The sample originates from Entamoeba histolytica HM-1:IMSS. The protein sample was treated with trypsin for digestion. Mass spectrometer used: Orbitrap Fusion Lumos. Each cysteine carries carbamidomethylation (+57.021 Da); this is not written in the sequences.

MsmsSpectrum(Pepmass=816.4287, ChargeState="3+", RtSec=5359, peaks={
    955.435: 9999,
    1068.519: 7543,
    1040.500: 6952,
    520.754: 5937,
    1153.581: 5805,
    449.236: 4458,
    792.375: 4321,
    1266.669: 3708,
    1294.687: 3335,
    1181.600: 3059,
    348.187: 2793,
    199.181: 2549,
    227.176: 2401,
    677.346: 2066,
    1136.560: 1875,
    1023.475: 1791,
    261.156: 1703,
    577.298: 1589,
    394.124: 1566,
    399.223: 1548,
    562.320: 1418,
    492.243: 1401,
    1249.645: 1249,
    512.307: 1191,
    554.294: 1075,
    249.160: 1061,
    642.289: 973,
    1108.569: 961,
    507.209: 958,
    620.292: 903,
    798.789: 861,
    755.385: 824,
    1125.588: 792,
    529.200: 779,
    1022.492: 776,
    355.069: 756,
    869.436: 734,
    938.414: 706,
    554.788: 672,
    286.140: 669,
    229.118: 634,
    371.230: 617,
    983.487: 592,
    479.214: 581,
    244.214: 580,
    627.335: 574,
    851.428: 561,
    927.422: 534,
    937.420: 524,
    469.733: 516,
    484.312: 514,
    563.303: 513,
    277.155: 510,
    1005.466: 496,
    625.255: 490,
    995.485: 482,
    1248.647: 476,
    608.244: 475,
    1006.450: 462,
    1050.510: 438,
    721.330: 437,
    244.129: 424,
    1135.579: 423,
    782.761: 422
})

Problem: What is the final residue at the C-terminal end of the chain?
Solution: That is lysine (K).

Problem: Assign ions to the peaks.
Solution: 261.16 -> y2 | 348.19 -> y3 | 449.24 -> y4 | 562.32 -> y5 | 677.35 -> y6 | 792.38 -> y7 | 955.44 -> y8 | 1068.52 -> y9 | 1181.60 -> y10 | 1294.69 -> y11 | 229.12 -> b2 | 286.14 -> b3 | 399.22 -> b4 | 512.31 -> b5 | 627.34 -> b6 | 755.39 -> b7 | 869.44 -> b8 | 983.49 -> b9 | 1040.50 -> b10 | 1153.58 -> b11 | 1266.67 -> b12 | 244.13 -> y2-NH3 | 937.42 -> y8-H2O | 938.41 -> y8-NH3 | 1050.51 -> y9-H2O | 851.43 -> b8-H2O | 1022.49 -> b10-H2O | 1023.48 -> b10-NH3 | 1135.58 -> b11-H2O | 1136.56 -> b11-NH3 | 1248.65 -> b12-H2O | 1249.65 -> b12-NH3 | 371.23 -> a4 | 484.31 -> a5 | 1125.59 -> a11 | 199.18 -> int. II-CO | 227.18 -> int. II | 249.16 -> int. LY-CO | 277.16 -> int. LY | 394.12 -> int. YDD | 507.21 -> int. LYDD

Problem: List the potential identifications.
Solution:
* IN[+0.9840]GIIDQNNGILILYDDITSNK (0.98)

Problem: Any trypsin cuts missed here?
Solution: Count: 0.

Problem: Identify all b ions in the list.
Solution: b2, b3, b4, b5, b6, b7, b8, b9, b10, b11 and b12.

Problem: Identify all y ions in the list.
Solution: y2, y3, y4, y5, y6, y7, y8, y9, y10 and y11.

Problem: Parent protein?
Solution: Proteasome regulatory subunit, putative (EHI_182600, C4LV41), residues 328 to 349.